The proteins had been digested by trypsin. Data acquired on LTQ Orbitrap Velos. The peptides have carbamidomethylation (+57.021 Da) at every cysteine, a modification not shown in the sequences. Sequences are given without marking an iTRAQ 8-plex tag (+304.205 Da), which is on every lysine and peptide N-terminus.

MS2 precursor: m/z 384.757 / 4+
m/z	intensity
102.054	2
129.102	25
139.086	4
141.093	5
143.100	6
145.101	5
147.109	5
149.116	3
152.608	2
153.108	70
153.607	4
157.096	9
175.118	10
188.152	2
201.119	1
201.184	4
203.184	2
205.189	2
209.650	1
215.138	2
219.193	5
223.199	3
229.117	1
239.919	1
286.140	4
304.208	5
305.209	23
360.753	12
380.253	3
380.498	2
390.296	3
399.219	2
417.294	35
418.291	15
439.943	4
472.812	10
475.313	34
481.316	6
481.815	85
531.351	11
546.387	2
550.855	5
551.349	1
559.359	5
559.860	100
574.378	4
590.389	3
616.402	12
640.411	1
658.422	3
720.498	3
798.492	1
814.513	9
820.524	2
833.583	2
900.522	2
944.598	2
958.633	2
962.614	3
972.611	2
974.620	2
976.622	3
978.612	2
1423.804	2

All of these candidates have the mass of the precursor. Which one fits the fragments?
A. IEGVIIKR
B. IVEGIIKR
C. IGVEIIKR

Candidate C. Series b and y, matched ions: 8 for A, 8 for B and 13 for C.

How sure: 0.99
Explained peaks: {"175.12": "y1", "304.21": "y2++", "720.50": "y3", "360.75": "y3++", "833.58": "y4", "417.29": "y4++", "962.61": "y5", "481.82": "y5++", "531.35": "y6++", "559.86": "y7++", "418.29": "b1", "475.31": "b2", "574.38": "b3", "590.39": "y2-NH3", "944.60": "y5-H2O", "472.81": "y5-H2O++", "550.86": "y7-H2O++", "551.35": "y7-NH3++", "798.49": "b5-H2O", "390.30": "a1", "546.39": "a3", "380.25": "p-H2O++++", "380.50": "p-NH3++++", "129.10": "internal GV-CO", "157.10": "internal GV", "229.12": "internal VE", "286.14": "internal GVE", "399.22": "internal GVEI", "102.05": "imm(E)", "305.21": "intact tag"}